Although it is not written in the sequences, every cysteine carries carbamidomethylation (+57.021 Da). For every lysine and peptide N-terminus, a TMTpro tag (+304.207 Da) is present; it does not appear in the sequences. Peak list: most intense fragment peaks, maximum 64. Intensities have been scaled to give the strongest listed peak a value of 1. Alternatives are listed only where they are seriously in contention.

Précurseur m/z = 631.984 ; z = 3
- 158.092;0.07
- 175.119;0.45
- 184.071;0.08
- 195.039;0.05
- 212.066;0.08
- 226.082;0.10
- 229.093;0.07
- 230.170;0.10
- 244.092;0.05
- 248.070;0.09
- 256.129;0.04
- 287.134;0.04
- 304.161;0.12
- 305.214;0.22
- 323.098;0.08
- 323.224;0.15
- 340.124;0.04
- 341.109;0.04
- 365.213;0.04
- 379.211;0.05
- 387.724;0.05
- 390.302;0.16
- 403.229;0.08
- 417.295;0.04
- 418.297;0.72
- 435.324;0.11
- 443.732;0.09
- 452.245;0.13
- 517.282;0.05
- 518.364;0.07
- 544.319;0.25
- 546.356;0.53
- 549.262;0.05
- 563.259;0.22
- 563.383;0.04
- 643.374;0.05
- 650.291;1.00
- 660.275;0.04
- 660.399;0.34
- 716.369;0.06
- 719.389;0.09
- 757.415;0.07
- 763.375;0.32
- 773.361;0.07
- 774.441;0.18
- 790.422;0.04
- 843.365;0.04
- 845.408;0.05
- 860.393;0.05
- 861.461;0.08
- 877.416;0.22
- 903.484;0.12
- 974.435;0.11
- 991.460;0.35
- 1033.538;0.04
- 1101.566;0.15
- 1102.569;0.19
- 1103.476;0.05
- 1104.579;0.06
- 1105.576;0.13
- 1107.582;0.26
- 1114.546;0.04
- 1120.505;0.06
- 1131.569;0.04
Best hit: LQNNENNISCVER (very strong)
Monoisotopic mass: 1892.9335 Da; Bond coverage: 12 of 12; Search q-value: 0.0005; Neutral mass: 1892.930 Da; Residues the ladder does not order: none
Fragment matches: y1 (175.119); y2 (304.161); y3 (403.229); y4 (563.259); y5 (650.291); y6 (763.375); y7 (877.416); y8 (991.460); y9 (1120.505); b1 (418.297); b2 (546.356); b3 (660.399); b4 (774.441); b5 (903.484); b7 (1131.569); y1-NH3 (158.092); y2-NH3 (287.134); y7-NH3 (860.393); y8-NH3 (974.435); y9-NH3 (1103.476); b3-NH3 (643.374); b4-NH3 (757.415); b7-NH3 (1114.546); a1 (390.302); a2 (518.364); int NE-H2O (226.082); int NN (229.093); int NE (244.092); int SC (248.070); cleaved tag (305.214)

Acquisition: Sample organism: Homo sapiens. Proteins were proteolysed with trypsin. Mass spectrometer: Orbitrap Exploris 480. Fragmentation method: HCD.